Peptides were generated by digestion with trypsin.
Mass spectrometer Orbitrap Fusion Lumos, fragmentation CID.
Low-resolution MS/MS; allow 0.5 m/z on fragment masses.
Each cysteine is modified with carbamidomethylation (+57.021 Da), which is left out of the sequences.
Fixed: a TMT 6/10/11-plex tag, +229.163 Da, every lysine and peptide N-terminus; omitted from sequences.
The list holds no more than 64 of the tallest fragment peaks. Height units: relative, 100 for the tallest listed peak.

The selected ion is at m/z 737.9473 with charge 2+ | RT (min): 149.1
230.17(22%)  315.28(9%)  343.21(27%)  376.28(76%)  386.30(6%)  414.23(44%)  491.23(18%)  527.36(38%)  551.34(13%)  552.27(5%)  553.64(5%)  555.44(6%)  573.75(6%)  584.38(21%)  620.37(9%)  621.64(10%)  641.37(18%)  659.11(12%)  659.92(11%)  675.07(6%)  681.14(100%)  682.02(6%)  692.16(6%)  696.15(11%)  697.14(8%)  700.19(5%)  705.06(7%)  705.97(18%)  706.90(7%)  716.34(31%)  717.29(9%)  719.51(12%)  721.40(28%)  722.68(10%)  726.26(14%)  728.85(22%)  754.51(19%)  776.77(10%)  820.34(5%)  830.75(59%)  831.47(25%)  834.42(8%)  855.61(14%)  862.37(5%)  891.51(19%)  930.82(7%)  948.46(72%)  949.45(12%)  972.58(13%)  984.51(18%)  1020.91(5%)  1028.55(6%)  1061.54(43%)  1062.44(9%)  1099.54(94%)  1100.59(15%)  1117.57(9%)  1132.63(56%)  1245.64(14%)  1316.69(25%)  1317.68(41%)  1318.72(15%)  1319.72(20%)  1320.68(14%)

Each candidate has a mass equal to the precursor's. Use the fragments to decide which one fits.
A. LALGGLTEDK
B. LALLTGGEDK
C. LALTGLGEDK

A; LALGGLTEDK.

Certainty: confident, 99%
Annotation: a1 at 315.28, b1 at 343.21, y1 at 376.28, a2 at 386.30, b2 at 414.23, y2 at 491.23, b3 at 527.36, b4 at 584.38, y3 at 620.37, b5 at 641.37, y4 at 721.40, p-H2O²⁺ at 728.85, b6 at 754.51, y5 at 834.42, b7 at 855.61, y6 at 891.51, y7 at 948.46, y7 iso1 at 949.45, b8 at 984.51, y8 at 1061.54, y8 iso1 at 1062.44, b9 at 1099.54, b9 iso1 at 1100.59, y9 at 1132.63